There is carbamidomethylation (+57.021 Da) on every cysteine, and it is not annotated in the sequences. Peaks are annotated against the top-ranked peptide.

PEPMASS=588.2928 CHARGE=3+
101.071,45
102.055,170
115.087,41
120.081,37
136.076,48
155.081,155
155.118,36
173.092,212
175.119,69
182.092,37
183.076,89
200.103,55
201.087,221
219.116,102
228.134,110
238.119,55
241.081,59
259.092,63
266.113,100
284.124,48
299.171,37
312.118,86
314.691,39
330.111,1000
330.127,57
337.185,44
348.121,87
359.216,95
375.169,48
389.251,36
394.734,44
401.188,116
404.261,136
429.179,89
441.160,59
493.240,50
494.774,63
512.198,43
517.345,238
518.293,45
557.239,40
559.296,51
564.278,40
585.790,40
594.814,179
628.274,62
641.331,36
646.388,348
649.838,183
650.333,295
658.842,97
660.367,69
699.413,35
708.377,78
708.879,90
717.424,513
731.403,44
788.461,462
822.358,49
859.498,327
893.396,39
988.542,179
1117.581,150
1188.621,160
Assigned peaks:
mz,ion
404.261,y3
517.345,y4
646.388,y5
717.424,y6
359.216,y6++
788.461,y7
394.734,y7++
859.498,y8
988.542,y9
494.774,y9++
1117.581,y10
559.296,y10++
1188.621,y11
594.814,y11++
658.842,y12++
708.377,y13++
201.087,b2
348.121,b3
314.691,y5-H2O++
699.413,y6-H2O
649.838,y12-H2O++
650.333,y12-NH3++
183.076,b2-H2O
284.124,b3-CH4SO
330.111,b3-H2O
429.179,b4-H2O
557.239,b5-H2O
628.274,b6-H2O
102.055,a1
173.092,a2
200.103,internal-QA
228.134,internal-VQ
241.081,internal-EE-H2O
259.092,internal-EE
299.171,internal-VQA
312.118,internal-AEE-H2O
330.127,internal-AEE
375.169,internal-M[Oxidation]VQ
101.071,immonium Q
708.879,y13++ M+1
Ranked matches:
1. EAM[Oxidation]VQAEEAAAEITRK (0.99)
PTMs: oxidation on M3
Molecular formula: C72H123N21O28S
Calculated mass: 1761.8567 Da
Cleavages seen: 12 of 15
Organism: Homo sapiens
Observed mass: 1761.857 Da
Order taken from the database: E1-A2, T14-K16

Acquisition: The sample originates from Homo sapiens. The sample: strain: HEK293; material: cells; extract: total proteome; method: SILAC labelling; fraction: 13. The peptides result from digestion with trypsin. Peptides were fragmented with HCD.